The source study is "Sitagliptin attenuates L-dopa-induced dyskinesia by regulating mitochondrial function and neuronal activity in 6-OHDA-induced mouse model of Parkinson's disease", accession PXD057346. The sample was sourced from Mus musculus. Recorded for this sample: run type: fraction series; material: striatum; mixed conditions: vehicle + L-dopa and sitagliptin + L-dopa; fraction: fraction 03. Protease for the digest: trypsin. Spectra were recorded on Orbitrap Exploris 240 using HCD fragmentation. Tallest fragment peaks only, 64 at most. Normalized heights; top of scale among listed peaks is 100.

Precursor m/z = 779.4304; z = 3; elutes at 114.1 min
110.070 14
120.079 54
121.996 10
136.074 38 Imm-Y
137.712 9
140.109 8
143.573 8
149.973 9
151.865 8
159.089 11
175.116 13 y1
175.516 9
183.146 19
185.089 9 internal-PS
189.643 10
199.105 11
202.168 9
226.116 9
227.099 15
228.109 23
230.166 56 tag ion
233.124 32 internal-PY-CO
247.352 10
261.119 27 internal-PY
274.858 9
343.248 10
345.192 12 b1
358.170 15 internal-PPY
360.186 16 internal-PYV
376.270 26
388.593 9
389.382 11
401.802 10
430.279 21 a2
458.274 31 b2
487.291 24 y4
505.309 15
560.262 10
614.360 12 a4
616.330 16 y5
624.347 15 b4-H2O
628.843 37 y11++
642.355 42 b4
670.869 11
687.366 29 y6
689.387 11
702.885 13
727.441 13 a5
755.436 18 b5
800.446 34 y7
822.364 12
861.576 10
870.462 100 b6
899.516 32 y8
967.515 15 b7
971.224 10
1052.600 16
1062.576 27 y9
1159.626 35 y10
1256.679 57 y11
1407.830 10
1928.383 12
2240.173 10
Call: [TMT6plex]-DLPSLDPLPPYVLAEAQLR
Chance of being right: 0.99
Modifications: a TMT 6/10/11-plex tag on the N-terminus
Molecular formula: C105[13C]4H175N24[15N]O31
Calculated monoisotopic mass: 2335.2990 Da
Matched intensity: 63%
Backbone bonds with an ion: 15 of 18
Organism: Mus musculus
Observed mass: 2335.269 Da